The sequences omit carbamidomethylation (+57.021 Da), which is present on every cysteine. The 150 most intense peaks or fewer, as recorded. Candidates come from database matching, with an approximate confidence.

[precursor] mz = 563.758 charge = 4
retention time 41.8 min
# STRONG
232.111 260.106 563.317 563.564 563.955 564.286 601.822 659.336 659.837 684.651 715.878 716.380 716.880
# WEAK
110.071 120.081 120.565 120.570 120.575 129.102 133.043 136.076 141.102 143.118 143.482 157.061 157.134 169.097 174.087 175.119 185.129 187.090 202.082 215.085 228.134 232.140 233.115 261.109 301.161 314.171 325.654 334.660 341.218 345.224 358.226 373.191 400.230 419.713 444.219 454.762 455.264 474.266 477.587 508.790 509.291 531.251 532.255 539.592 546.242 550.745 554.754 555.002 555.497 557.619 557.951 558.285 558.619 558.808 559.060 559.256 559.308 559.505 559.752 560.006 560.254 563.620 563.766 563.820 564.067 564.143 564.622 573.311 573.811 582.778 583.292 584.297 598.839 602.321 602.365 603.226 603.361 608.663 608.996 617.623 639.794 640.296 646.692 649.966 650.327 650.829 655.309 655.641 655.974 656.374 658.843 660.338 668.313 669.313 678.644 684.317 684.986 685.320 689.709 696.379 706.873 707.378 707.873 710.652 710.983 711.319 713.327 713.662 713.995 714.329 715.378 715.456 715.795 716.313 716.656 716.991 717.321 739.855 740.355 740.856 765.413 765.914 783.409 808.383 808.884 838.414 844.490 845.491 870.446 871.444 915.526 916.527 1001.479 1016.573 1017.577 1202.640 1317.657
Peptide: NSSNSFHSLNYYGIHSPDGR
Confidence: confident, 99%
Formula: C97H138N30O33
Calculated monoisotopic mass: 2251.0043 Da
Bonds covered: 15 of 19
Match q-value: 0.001
Protein: Condensin complex subunit dpy-26 (dpy-26, G5EGE9)
Protein positions: 278-297
Specificity: one end was not made by the enzyme
Explained peaks: immonium H at 110.071; immonium F at 120.081; immonium Y at 136.076; y3^2+ at 174.087; y1 at 175.119; b2 at 202.082; y2 at 232.140; y6-H2O^2+ at 325.654; y6^2+ at 334.660; y8^2+ at 419.713; y4 at 444.219; y5 at 531.251; y5 13C at 532.255; parent-H2O^4+ at 559.256; parent-NH3^4+ at 559.505; parent-NH3^4+ 13C at 559.752; parent-NH3^4+ 13C2 at 560.006; parent-NH3^4+ 13C3 at 560.254; y10^2+ at 582.778; y11^2+ at 639.794; y11^2+ 13C at 640.296; y17^3+ at 655.309; y17^3+ 13C at 655.641; y17^3+ 13C2 at 655.974; y6 at 668.313; y6 13C at 669.313; y18^3+ at 684.317; y18^3+ 13C at 684.651; y18^3+ 13C2 at 684.986; y18^3+ 13C3 at 685.320; y19^3+ at 713.327; y19^3+ 13C at 713.662; y19^3+ 13C2 at 713.995; y19^3+ 13C3 at 714.329; y13^2+ at 739.855; y13^2+ 13C at 740.355; y13^2+ 13C2 at 740.856; y14^2+ at 808.383; y14^2+ 13C at 808.884; y8 at 838.414; y9 at 1001.479

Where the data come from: The analysed material came from Caenorhabditis elegans. Recorded for this sample: treatment: BS3 cross-linking; dose: 0.5 mM BS3; extract: in-gel trypsin digest of cross-linked bands. The digestion used trypsin. Spectrometer: Orbitrap Ascend.